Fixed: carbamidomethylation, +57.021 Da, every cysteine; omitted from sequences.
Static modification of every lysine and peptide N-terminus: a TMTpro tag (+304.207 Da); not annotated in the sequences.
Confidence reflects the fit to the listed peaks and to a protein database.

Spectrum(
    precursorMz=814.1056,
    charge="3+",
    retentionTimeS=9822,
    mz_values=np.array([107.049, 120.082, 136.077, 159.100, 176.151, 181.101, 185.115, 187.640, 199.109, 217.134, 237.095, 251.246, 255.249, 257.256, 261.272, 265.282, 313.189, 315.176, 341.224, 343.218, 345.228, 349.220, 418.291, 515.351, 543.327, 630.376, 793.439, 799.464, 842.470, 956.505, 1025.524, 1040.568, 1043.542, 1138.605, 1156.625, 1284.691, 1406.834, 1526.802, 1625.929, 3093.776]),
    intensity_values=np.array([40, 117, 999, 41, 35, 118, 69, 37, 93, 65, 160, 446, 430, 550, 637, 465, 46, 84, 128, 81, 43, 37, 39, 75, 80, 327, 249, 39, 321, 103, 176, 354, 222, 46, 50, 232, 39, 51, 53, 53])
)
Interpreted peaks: 120.08 (Imm-F), 136.08 (Imm-Y), 199.11 (int(PT)), 315.18 (y3-H2O), 515.35 (b2), 543.33 (y5), 630.38 (b3), 793.44 (b4), 842.47 (y8), 956.51 (b5), 1025.52 (b6-H2O), 1040.57 (y10), 1043.54 (b6), 1138.61 (b7-H2O), 1156.63 (b7), 1284.69 (y12)
Match: PLDYYSIPFPTPTTPLTGR (prob. 99%)
Chemical formula: C109[13C]7H175N23[15N]2O32; Calculated monoisotopic mass: 2439.3011 Da; Precursor error: -2.5 ppm; Explained intensity: 49%; Cleavages seen: 9 of 18; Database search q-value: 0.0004; Protein's organism: Cricetulus griseus; Termini: one end was not made by the enzyme

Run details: The biological source of the sample is Cricetulus griseus. Conditions of this sample: run type: fraction series; strain: CHO-K1 GS; material: cells; extract: tryptic peptides, high pH reversed-phase fraction; fraction: fraction 4. Proteins were cut into peptides with trypsin. Source instrument: timsTOF Pro.